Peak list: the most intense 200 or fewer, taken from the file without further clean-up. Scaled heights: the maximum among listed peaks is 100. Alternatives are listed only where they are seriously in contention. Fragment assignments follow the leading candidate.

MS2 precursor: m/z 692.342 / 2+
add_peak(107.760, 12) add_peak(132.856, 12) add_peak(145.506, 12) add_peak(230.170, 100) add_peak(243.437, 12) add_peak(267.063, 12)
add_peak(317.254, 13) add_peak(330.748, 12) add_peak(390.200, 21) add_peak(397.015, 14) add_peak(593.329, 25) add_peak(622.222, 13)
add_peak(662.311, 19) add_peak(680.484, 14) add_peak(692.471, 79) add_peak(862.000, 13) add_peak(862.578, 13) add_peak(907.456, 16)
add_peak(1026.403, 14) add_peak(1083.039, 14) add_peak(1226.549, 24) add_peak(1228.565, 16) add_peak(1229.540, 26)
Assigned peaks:
593.329,y(3) +GC(cam)K(tmt)
907.456,y(6) +GQE
390.200,b(1) +(tmt)-C(cam)
662.311,b(4) +SGQ
230.170,cleaved tag
Interpretation: (tmt)-C(cam)SGQEGC(cam)K(tmt) (near certain)
Formula: C49[13C]8H96N14[15N]2O19S2
Calculated monoisotopic mass: 1382.6688 Da
Share of listed intensity explained: 36%
Backbone bonds with an ion: 4 of 7
Protein: Angiopoietin-1 receptor (TEK, Q02763)
Measured neutral mass: 1382.669 Da
Residues the ladder does not order: G3-Q4, G6-K8

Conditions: Origin (species): Homo sapiens. Conditions of this sample: material: lysate mix of HEK293, K-562, HepG2 cells and placenta; method: kinobeads pull-down, TMT labelled. Protease for the digest: trypsin.